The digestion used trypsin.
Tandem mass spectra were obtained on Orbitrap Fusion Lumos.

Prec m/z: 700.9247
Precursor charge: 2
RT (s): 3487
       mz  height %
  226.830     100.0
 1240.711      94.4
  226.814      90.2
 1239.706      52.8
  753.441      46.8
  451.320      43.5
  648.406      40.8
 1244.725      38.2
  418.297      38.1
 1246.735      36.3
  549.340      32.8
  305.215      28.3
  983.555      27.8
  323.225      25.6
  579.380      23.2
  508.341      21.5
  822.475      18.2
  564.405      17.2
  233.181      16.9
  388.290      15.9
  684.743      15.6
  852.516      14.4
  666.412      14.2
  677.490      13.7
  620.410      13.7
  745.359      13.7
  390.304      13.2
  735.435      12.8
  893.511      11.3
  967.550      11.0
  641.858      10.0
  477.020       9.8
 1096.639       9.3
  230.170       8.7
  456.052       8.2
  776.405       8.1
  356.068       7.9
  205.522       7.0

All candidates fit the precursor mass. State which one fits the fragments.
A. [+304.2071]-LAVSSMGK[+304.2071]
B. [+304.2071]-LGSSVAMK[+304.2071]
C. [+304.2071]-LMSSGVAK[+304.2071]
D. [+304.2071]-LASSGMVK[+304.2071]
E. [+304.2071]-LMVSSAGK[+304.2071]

E, that is, [+304.2071]-LMVSSAGK[+304.2071]. Matched b and y ion counts: 5 for A, 3 for B, 5 for C, 3 for D and 13 for E.

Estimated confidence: secure
Peaks accounted for:
* 451.320 = y1
* 508.341 = y2
* 579.380 = y3
* 666.412 = y4
* 753.441 = y5
* 852.516 = y6
* 983.555 = y7
* 418.297 = b1
* 549.340 = b2
* 648.406 = b3
* 735.435 = b4
* 822.475 = b5
* 893.511 = b6
* 390.304 = a1
* 620.410 = a3
* 305.215 = intact tag